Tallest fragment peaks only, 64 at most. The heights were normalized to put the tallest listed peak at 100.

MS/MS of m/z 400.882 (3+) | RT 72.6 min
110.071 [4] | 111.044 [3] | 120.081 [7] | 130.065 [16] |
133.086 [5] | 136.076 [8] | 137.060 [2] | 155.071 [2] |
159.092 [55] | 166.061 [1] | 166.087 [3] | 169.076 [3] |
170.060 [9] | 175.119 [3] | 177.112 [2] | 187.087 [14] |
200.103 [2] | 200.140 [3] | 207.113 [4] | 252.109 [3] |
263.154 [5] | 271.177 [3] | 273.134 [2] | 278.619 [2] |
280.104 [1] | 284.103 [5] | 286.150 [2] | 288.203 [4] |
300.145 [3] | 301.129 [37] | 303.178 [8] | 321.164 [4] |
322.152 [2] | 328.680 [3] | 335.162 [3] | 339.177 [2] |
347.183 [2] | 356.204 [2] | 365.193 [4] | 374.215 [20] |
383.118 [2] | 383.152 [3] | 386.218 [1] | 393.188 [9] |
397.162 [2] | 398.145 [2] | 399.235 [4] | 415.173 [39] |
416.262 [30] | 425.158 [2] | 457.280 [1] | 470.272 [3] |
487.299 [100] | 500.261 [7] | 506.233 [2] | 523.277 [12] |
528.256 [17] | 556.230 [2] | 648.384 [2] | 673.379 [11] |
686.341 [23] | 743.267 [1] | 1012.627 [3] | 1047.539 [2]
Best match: YHNLWAQRL (99%)
Modified residues: none | Formula: C56H81N17O13 | Calculated mass: 1199.6200 Da | Bond coverage: 6 of 8 | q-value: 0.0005 | Observed mass: 1199.624 Da | Order not fixed by the main ion series: Y1-H2, R8-L9
Assignments:
- 487.299: y4
- 159.092: imm(W)
- 415.173: b3
- 301.129: b2
- 416.262: y3
- 528.256: b4
- 673.379: y5
- 393.188: b6++
- 136.076: imm(Y)
- 500.261: a4
- 399.235: y3-NH3
- 110.071: imm(H)
- 365.193: int(HNL)
- 288.203: y2
- 252.109: int(HN)
- 271.177: y2-NH3
- 328.680: y5-NH3++
- 470.272: y4-NH3
- 273.134: a2
- 397.162: b3-H2O
- 398.145: b3-NH3
- 200.103: int(AQ)
- 356.204: int(AQR)

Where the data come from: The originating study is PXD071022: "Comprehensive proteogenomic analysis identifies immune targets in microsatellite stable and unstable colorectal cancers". Material from Homo sapiens was analysed. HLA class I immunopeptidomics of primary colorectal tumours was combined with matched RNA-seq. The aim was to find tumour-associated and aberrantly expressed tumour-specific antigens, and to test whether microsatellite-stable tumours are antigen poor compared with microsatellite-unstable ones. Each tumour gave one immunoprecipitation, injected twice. Recorded for this sample: material: primary tumor tissue (colon); clinical group: colorectal adenocarcinoma; extract: HLA class I peptides (W6/32 immunoprecipitation). The peptides were analyzed without enzymatic digestion. Spectra were acquired on Orbitrap Ascend.